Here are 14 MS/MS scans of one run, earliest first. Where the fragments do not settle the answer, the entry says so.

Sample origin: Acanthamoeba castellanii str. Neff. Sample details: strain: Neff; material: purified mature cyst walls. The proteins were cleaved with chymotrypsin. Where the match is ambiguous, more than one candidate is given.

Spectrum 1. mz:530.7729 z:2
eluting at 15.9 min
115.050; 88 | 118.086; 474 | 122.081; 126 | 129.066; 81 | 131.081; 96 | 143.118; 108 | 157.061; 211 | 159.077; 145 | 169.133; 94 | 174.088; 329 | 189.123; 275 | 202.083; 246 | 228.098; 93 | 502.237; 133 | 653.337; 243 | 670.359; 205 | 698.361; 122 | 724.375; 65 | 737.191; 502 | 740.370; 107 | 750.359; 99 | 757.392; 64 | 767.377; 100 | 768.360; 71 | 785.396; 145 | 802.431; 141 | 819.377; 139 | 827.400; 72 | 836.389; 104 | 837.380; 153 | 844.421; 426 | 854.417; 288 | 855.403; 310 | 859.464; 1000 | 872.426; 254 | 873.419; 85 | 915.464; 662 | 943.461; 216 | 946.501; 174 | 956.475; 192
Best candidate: NSGSRPVSSAV
Reliability: high, 99%
Ions assigned: 859.464: y9; 915.464: a10; 118.086: y1; 174.088: a2; 855.403: b9-NH3; 854.417: b9-H2O; 189.123: y2; 872.426: b9; 202.083: b2; 943.461: b10; 670.359: a7; 946.501: y10; 785.396: b8; 159.077: int SA; 502.237: b5; 698.361: b7; 767.377: b8-H2O; 131.081: int SA-CO; 768.360: b8-NH3; 757.392: a8

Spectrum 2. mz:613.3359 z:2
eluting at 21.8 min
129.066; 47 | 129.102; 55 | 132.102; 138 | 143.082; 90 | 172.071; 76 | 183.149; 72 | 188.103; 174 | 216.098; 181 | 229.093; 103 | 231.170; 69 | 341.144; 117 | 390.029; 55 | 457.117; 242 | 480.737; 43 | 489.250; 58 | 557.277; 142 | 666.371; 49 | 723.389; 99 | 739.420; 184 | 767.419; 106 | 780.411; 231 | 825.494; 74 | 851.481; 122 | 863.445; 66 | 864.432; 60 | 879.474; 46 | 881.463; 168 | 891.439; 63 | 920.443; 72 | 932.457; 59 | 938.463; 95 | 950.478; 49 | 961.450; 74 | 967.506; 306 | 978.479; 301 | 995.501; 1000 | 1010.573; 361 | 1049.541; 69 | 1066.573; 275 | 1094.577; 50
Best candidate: NTGQRPLNGGVL
Reliability: high, 99%
Ions assigned: 995.501: b10; 1010.573: y10; 967.506: a10; 978.479: b10-NH3; 1066.573: a11; 739.420: a7; 216.098: b2; 188.103: a2; 881.463: b8; 557.277: b5; 132.102: y1; 767.419: b7; 229.093: int NGG; 172.071: int NG; 825.494: y8; 231.170: y2; 863.445: b8-H2O; 864.432: b8-NH3; 489.250: b10-H2O²⁺; 1094.577: b11

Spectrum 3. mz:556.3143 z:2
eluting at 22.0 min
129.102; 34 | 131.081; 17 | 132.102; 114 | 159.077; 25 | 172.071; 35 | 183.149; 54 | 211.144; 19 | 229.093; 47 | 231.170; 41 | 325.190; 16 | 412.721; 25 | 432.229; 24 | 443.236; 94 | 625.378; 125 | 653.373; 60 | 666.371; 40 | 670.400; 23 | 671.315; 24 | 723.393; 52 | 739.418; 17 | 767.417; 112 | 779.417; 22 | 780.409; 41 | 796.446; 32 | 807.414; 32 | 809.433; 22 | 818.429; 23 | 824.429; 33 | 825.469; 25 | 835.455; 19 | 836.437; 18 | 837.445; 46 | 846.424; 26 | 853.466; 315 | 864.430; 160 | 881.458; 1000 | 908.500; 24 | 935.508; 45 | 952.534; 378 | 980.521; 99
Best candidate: TGQRPLNGGVL
Reliability: high, 99%
Ions assigned: 881.458: b9; 952.534: a10; 853.466: a9; 864.430: b9-NH3; 625.378: a6; 132.102: y1; 767.417: b7; 980.521: b10; 443.236: b4; 653.373: b6; 183.149: int PL-CO; 229.093: int NGG; 231.170: y2; 172.071: int NG; 807.414: b8-NH3; 412.721: b8²⁺; 159.077: b2; 432.229: b9-H2O²⁺; 211.144: int PL; 131.081: a2; 739.418: a7

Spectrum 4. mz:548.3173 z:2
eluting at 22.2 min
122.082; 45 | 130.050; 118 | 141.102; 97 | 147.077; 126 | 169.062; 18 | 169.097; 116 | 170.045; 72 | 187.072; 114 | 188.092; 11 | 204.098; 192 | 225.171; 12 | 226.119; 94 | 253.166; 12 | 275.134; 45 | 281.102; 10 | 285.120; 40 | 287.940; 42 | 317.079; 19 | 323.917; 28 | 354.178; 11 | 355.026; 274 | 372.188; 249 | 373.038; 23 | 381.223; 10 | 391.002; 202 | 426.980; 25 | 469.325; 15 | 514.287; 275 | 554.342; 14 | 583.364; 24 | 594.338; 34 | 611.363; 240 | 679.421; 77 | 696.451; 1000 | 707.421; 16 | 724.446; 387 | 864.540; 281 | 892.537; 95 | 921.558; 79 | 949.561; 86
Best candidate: RLQVGGIPAGQ
Reliability: high, 99%
Ions assigned: 696.451: a7; 724.446: b7; 864.540: a9; 372.188: y4; 611.363: b6; 204.098: y2; 147.077: y1; 130.050: y1-NH3; 187.072: y2-NH3; 892.537: b9; 226.119: int PAG; 949.561: b10; 921.558: a10; 275.134: y3; 594.338: b6-NH3; 583.364: a6; 707.421: b7-NH3; 554.342: b5; 253.166: b2-NH3; 354.178: y4-H2O; 381.223: b3-NH3

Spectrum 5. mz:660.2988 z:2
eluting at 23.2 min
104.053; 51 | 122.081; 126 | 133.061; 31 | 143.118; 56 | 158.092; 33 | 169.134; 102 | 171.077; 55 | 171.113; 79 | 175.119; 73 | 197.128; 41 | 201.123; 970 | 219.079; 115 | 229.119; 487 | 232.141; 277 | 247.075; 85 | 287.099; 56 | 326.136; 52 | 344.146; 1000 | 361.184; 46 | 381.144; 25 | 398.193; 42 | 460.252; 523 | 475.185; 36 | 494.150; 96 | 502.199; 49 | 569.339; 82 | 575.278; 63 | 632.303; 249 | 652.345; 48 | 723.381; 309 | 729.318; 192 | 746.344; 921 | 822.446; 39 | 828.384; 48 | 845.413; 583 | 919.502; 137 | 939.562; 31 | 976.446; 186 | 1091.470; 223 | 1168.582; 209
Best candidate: DLDMVNGDVEGR
Reliability: high, 99%
Ions assigned: 344.146: b3; 201.123: a2; 746.344: y7; 845.413: y8; 460.252: y4; 229.119: b2; 232.141: y2; 632.303: y6; 1091.470: y10; 729.318: y7-NH3; 976.446: y9; 219.079: int DM-CO; 247.075: int DM; 175.119: y1; 575.278: y5; 287.099: int NGD; 326.136: b3-H2O; 104.053: imm(M); 828.384: y8-NH3; 361.184: y3; 475.185: b4; 158.092: y1-NH3

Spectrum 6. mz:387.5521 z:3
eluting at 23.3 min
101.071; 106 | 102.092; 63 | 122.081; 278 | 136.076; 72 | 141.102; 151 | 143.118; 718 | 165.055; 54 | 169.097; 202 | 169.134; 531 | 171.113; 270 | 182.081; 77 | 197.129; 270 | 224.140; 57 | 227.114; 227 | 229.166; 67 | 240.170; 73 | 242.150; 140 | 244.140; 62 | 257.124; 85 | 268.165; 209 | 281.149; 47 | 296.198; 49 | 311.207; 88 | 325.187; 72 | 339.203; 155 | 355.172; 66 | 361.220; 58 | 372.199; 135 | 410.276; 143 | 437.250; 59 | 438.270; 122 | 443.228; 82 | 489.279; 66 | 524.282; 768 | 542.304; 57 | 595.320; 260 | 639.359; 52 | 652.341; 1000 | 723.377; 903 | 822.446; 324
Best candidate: GLAPVAGASRVY
Reliability: medium, 75%
Ions assigned: 652.341: y6; 723.377: y7; 524.282: y4; 143.118: a2; 169.134: int PV-CO; 822.446: y8; 171.113: b2; 197.129: int PV; 595.320: y5; 268.165: int APV; 169.097: int AP; 339.203: b4; 141.102: int AP-CO; 410.276: a5; 242.150: b3; 372.199: int GASR; 438.270: b5; 311.207: a4; 182.081: y1; 136.076: imm(Y); 325.187: int PVAG; 244.140: int SR; 437.250: y3; 224.140: b3-H2O; 281.149: y2

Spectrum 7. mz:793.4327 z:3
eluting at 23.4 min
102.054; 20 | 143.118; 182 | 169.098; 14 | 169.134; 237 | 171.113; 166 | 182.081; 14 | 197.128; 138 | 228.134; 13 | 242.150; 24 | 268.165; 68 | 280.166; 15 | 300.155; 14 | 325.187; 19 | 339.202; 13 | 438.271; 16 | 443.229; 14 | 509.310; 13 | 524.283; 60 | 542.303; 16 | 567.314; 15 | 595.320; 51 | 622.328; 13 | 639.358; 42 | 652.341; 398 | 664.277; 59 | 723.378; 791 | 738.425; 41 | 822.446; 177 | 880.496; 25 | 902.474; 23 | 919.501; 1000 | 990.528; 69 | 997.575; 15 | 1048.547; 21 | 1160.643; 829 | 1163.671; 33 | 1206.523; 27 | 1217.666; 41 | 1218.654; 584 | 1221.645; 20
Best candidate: GPAVISNLERIVEGQSAGLPALW with an M+1 precursor
Reliability: very low, 30%
Ions assigned: 1160.643: y22²⁺; 639.358: b7; 102.054: imm(E); 325.187: b4; 438.271: b5; 567.314: b11-NH3²⁺; 622.328: b7-NH3

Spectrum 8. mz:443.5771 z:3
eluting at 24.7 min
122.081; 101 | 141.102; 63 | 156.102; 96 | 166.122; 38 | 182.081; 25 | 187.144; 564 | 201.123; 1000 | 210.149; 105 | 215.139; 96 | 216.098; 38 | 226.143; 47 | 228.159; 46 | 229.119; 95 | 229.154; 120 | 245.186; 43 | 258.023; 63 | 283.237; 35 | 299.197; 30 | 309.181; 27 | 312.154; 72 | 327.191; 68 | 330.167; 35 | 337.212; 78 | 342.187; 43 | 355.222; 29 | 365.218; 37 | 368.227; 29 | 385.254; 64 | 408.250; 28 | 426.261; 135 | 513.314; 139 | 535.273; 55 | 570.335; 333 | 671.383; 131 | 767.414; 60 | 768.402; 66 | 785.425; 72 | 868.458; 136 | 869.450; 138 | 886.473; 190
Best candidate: DITITNTGQRPL
Reliability: high, 99%
Ions assigned: 201.123: a2; 187.144: int IT-CO; 570.335: y5; 886.473: y8; 513.314: y4; 869.450: y8-NH3; 868.458: y8-H2O; 671.383: y6; 229.154: y2; 215.139: int IT; 229.119: b2; 312.154: b3-H2O; 785.425: y7; 327.191: y6-H2O²⁺; 768.402: y7-NH3; 385.254: y3; 767.414: y7-H2O; 342.187: int GQR; 216.098: int TN; 330.167: b3; 368.227: y3-NH3

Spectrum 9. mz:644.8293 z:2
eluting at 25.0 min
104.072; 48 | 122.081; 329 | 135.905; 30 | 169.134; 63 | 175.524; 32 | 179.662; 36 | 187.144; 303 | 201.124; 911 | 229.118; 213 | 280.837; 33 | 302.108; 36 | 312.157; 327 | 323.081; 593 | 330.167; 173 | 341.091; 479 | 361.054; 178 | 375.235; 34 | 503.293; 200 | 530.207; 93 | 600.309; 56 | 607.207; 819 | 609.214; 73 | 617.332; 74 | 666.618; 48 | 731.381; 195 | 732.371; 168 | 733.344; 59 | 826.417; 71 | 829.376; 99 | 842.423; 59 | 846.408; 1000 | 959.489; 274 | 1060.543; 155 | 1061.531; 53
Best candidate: DITLN[Deamidated]NNGASRL
Reliability: medium, 65%
Alternative assignments: DITLNN[Deamidated]NGASRL (very low, 30%)
These differ only in where the modification sits.
Ions assigned (best match): 846.408: y8; 201.124: a2; 312.157: b3-H2O; 959.489: y9; 229.118: b2; 503.293: y5; 731.381: y7; 330.167: b3; 1060.543: y10; 829.376: y8-NH3; 617.332: y6; 600.309: y6-NH3; 375.235: y3

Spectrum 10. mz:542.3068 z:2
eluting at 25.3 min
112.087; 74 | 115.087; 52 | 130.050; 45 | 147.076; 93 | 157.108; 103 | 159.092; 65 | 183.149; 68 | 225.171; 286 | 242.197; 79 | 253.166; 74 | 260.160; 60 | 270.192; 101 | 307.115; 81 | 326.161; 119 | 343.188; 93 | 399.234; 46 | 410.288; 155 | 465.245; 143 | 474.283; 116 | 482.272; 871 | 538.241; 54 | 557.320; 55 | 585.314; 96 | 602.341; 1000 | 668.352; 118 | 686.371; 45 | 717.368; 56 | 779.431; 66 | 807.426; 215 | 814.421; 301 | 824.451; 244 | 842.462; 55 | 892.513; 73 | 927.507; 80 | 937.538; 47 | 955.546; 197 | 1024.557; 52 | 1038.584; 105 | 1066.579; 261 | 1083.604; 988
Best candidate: RLPDWRLQ
Reliability: high, 99%
Ions assigned: 602.341: y4; 1083.604: parent; 482.272: b4; 814.421: y6; 824.451: b6; 807.426: b6-NH3; 465.245: b4-NH3; 668.352: b5; 270.192: b2; 585.314: y4-NH3; 343.188: int WR; 147.076: y1; 927.507: y7; 242.197: a2; 253.166: b2-NH3; 112.087: imm(R-NH3); 159.092: imm(W); 260.160: y2; 717.368: y5; 937.538: b7; 399.234: y3-NH3; 130.050: y1-NH3

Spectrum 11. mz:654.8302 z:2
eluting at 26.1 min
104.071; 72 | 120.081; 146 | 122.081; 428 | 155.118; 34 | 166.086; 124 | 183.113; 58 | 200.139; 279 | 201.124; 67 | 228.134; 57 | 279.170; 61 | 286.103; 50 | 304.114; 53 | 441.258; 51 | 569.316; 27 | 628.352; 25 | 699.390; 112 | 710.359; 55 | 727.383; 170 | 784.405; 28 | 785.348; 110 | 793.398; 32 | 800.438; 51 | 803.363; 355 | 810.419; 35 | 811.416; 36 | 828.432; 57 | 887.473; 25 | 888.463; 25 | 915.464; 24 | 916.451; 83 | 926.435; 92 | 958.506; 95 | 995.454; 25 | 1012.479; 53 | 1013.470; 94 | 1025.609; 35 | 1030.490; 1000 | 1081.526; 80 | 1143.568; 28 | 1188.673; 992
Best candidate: NLGRQSATSDLF
Reliability: medium, 75%
Ions assigned: 1030.490: b10; 200.139: a2; 727.383: b7; 120.081: imm(F); 166.086: y1; 699.390: a7; 1013.470: b10-NH3; 1081.526: y10; 279.170: y2; 228.134: b2; 828.432: b8; 710.359: b7-NH3; 1012.479: b10-H2O; 304.114: int TSD; 800.438: a8; 441.258: b4; 286.103: int TSD-H2O; 811.416: b8-H2O isotope; 810.419: b8-H2O; 1143.568: b11; 569.316: b5; 887.473: a9; 915.464: b9

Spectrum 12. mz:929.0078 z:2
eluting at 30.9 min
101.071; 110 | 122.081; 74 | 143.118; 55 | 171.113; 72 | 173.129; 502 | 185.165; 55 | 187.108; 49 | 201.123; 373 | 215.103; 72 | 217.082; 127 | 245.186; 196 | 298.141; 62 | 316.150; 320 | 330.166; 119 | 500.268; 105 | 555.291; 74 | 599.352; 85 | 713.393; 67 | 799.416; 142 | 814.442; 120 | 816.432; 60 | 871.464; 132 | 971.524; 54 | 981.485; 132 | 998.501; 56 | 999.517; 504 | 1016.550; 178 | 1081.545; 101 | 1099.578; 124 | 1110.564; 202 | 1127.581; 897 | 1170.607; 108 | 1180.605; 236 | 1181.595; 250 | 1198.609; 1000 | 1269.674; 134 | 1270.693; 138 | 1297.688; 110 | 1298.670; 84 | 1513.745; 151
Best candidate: TVEIRNTGQQAVTN[Deamidated]VLL
Reliability: fairly high, 90%
Ions assigned: 1198.609: b11; 1127.581: b10; 999.517: b9; 173.129: a2; 201.123: b2; 316.150: int VTN[Deamidated]; 1181.595: b11-NH3; 1180.605: b11-H2O; 1110.564: b10-NH3; 245.186: y2; 871.464: b8; 217.082: int TN[Deamidated]; 1099.578: a10; 814.442: b7; 330.166: b3; 101.071: imm(Q); 1297.688: b12; 500.268: b9²⁺; 599.352: b5; 555.291: b10-H2O²⁺; 171.113: int AV; 215.103: int N[Deamidated]V; 713.393: b6; 298.141: int VTN[Deamidated]-H2O; 143.118: int AV-CO; 971.524: a9; 187.108: int N[Deamidated]V-CO

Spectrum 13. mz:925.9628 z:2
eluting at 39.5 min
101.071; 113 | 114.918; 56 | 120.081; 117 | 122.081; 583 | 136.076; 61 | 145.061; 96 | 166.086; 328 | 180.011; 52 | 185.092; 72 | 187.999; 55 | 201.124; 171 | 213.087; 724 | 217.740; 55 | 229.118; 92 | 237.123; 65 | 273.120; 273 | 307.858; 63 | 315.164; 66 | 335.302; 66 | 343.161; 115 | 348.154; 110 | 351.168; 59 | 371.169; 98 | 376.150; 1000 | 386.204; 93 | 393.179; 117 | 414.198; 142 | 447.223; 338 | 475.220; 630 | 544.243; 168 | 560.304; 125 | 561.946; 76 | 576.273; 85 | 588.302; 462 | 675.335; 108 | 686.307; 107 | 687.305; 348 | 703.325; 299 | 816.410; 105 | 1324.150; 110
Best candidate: DLPDYVILN[Deamidated]GGLASGQAF
Reliability: medium, 75%
Ions assigned: 166.086: y1; 703.325: b6; 201.124: a2; 120.081: imm(F); 101.071: imm(Q); 348.154: y3-NH3; 675.335: y7-H2O; 816.410: b7; 229.118: b2; 237.123: y2; 136.076: imm(Y)

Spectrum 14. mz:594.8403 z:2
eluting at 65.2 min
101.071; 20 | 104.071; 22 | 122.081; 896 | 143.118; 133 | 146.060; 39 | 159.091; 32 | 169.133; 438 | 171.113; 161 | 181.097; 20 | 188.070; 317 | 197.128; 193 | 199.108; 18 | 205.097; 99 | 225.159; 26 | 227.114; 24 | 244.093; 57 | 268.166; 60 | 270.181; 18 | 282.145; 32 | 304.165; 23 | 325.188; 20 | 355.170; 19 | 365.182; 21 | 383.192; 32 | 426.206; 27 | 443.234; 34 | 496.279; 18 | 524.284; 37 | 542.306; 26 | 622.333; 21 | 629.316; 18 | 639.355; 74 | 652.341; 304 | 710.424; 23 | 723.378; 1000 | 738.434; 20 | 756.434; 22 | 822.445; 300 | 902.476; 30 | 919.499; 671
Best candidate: GLVPVAGASRVY
Reliability: medium, 75%
Ions assigned: 723.378: y7; 919.499: y9; 169.133: int VP-CO; 652.341: y6; 822.445: y8; 197.128: int VP; 171.113: b2; 143.118: a2; 268.166: int PVA; 524.284: y4; 902.476: y9-NH3; 325.188: int PVAG; 270.181: b3